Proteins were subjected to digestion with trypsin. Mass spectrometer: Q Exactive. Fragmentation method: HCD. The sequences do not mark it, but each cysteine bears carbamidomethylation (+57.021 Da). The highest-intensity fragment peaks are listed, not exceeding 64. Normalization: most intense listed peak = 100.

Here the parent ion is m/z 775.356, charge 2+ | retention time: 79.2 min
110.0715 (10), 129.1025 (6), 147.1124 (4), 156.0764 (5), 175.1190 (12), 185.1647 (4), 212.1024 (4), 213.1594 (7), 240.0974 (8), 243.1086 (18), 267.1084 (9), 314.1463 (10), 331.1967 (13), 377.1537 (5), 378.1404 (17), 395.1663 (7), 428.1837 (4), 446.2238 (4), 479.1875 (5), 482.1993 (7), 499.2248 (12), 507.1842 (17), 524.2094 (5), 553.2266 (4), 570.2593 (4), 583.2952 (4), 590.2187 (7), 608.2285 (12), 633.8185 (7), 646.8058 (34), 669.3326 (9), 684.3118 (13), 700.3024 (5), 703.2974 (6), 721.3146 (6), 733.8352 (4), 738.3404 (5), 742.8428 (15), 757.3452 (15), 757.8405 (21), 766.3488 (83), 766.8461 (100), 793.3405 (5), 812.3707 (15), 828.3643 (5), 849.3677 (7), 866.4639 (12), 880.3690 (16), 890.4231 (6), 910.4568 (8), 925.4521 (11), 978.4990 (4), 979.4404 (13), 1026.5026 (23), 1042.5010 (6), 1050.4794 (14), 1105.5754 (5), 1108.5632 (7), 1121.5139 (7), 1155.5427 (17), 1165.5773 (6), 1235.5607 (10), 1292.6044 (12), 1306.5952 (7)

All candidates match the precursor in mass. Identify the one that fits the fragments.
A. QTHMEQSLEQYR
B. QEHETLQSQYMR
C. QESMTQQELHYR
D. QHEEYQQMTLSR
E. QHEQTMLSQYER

B

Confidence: 0.99
Annotation: 175.1190 = y1; 684.3118 = y5; 812.3707 = y6; 925.4521 = y7; 1026.5026 = y8; 1155.5427 = y9; 1292.6044 = y10; 646.8058 = y10++; 395.1663 = b3; 524.2094 = b4; 738.3404 = b6; 240.0974 = b2-H2O; 377.1537 = b3-H2O; 378.1404 = b3-NH3; 507.1842 = b4-NH3; 608.2285 = b5-NH3; 721.3146 = b6-NH3; 849.3677 = b7-NH3; 766.3488 = prec-H2O++; 766.8461 = prec-NH3++; 267.1084 = int. EH; 110.0715 = immonium H